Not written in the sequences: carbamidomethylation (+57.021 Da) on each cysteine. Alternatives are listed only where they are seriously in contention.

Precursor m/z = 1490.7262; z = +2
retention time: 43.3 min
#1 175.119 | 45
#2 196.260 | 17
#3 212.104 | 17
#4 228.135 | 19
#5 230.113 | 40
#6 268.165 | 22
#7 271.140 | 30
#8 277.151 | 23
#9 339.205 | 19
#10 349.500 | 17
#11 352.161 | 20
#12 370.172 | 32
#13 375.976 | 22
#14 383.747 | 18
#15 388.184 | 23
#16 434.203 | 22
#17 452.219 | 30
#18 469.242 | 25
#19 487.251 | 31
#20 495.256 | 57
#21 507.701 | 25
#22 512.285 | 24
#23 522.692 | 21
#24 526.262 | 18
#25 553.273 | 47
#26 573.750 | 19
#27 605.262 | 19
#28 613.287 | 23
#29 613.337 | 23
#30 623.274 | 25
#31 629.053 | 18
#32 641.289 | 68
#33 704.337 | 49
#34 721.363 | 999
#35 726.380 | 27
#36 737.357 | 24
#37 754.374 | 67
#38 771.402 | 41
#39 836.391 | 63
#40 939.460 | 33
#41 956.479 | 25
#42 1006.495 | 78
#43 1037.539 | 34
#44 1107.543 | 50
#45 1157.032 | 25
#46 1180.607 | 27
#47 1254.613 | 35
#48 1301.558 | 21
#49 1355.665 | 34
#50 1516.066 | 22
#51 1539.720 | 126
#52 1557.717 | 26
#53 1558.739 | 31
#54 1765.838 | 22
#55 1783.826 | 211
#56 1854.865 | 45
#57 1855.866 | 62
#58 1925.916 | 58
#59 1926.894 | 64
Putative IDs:
* GTTQVGNIQGVAAPEW(ox)TFTGLDPATNYR (confidence 75%)
Precursor neutral mass: 2979.438 Da
Ions assigned: 175.119 is y1, 553.273 is y4, 721.363 is y6, 836.391 is y7, 1006.495 is y9, 1107.543 is y10, 1254.613 is y11, 1355.665 is y12, 1783.826 is y15, 1854.865 is y16, 1925.916 is y17, 388.184 is b4, 487.251 is b5, 771.402 is b8, 956.479 is b10, 704.337 is y6-NH3, 1539.720 is y13-H2O, 370.172 is b4-H2O, 469.242 is b5-H2O, 526.262 is b6-H2O, 641.289 is b7-NH3, 754.374 is b8-NH3, 939.460 is b10-NH3, 1037.539 is b11-H2O, 212.104 is int. TQ-H2O, 228.135 is int. QV, 230.113 is int. TQ, 271.140 is int. VGN, 339.205 is int. VAAP, 1855.866 is y16 M+1

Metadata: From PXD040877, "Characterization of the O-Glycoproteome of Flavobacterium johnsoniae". The sample is from Flavobacterium johnsoniae UW101. Sample details: strain: UW101; extract: SDS-PAGE gel bands, trypsin digest. Peptides were produced with trypsin as the protease. Instrument = Orbitrap Fusion Lumos.